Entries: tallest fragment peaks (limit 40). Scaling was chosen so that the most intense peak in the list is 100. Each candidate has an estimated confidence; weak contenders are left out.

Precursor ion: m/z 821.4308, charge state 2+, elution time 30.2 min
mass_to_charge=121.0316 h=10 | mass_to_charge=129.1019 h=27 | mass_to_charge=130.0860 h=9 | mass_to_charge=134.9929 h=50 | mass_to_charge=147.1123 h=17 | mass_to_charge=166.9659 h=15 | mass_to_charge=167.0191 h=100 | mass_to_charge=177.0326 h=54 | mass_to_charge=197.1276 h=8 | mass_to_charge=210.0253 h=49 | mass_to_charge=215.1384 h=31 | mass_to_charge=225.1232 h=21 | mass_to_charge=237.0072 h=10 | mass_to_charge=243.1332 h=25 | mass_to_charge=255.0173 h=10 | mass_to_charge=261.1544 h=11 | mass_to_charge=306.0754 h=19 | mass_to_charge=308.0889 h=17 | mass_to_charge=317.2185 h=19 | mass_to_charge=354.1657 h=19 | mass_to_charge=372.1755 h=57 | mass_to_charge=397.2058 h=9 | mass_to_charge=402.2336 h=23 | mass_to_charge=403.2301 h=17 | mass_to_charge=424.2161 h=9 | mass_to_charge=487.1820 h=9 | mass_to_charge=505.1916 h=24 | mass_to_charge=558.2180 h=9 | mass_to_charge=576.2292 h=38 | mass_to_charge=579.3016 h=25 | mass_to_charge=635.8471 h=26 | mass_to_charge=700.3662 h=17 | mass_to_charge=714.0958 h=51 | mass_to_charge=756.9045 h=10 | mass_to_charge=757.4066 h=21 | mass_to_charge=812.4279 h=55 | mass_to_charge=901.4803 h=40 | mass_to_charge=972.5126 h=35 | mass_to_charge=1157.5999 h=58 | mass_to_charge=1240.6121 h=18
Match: ELEIGQAGSQRAPSAK (confidence 0.99)
PTMs: none; Formula: C68H116N22O25; Calculated monoisotopic mass: 1640.8482 Da; Cleavages seen: 8 of 15; Measured neutral mass: 1640.847 Da; Stretches of unproven order: G5-Q6, G8-A12, P13-A15
Peak identities: 129.1019 y1-H2O; 130.0860 y1-NH3; 147.1123 y1; 215.1384 a2; 225.1232 b2-H2O; 243.1332 b2; 354.1657 b3-H2O; 372.1755 b3; 402.2336 y4; 579.3016 y12^2; 635.8471 y13^2; 700.3662 y14^2; 756.9045 y15^2; 812.4279 parent-H2O^2; 901.4803 y9; 972.5126 y10; 1157.5999 y12; 1240.6121 b12

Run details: Species: Homo sapiens. Recorded for this sample: strain: HEK293; material: cells; method: affinity purification LC-MS/MS, Q Exactive. Protein cleavage by trypsin. Fragmentation type: HCD.